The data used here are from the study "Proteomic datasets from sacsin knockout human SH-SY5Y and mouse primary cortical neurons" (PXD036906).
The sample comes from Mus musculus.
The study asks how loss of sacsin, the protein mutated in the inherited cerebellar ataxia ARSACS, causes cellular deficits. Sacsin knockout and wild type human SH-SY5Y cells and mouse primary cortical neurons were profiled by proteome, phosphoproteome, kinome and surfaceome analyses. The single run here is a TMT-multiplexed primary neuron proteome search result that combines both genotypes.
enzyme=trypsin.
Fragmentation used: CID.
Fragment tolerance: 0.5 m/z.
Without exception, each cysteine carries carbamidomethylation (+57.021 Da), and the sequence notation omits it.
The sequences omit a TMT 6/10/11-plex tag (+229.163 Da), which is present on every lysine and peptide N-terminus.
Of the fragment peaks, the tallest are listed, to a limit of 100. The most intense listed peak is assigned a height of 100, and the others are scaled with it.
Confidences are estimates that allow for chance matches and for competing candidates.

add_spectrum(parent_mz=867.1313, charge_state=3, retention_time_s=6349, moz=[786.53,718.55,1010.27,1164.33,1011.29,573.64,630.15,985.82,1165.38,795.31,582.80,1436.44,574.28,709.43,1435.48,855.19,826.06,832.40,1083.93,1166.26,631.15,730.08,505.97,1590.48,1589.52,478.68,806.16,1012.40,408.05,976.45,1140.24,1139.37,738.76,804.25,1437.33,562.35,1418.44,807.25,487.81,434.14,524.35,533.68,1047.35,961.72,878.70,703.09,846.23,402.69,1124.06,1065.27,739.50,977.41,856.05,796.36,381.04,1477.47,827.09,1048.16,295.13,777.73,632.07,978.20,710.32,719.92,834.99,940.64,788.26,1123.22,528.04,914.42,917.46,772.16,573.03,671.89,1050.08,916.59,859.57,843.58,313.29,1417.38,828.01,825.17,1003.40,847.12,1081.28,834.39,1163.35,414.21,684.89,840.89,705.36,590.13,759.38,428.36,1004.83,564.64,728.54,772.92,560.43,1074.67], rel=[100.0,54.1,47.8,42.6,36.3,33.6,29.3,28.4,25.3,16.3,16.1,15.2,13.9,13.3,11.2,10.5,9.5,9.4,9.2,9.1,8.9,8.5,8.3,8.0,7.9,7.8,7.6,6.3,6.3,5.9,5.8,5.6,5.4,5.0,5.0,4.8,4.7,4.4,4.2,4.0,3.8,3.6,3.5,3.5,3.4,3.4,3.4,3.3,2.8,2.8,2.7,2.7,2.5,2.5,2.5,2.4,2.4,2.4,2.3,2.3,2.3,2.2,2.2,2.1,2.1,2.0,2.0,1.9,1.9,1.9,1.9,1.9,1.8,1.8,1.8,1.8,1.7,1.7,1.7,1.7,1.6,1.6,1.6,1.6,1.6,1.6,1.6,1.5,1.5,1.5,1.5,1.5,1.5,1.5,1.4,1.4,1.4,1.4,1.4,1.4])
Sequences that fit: {"TATSITCTVPGGTLPSPVPVCVR": "high"}
Calculated mass: 2598.3712 Da
Mass error: +0.3 ppm
Matched intensity: 64%
Protein: Plexin-D1 (Plxnd1, Q3UH93)
Identified fragments: 630.15 y_5+ | 826.06 y_7+ | 1010.27 y_9+ | 505.97 y_9++ | 1435.48 y_14+ | 718.55 y_14++ | 703.09 b_5+ | 804.25 b_6+ | 1065.27 b_8+ | 1164.33 b_9+ | 582.80 b_9++ | 738.76 b_13++ | 1589.52 b_14+ | 795.31 b_14++ | 985.82 b_18++ | 1083.93 b_20++ | 1047.35 b_8-H2O+ | 786.53 b_14-H2O++ | 976.45 b_18-H2O++ | 730.08 b_13-H2O++ or b_13-NH3++ | 631.15 y_5+ isotope | 827.09 y_7+ isotope | 1011.29 y_9+ isotope | 1048.16 b_8-H2O+ isotope | 1165.38 b_9+ isotope | 1590.48 b_14+ isotope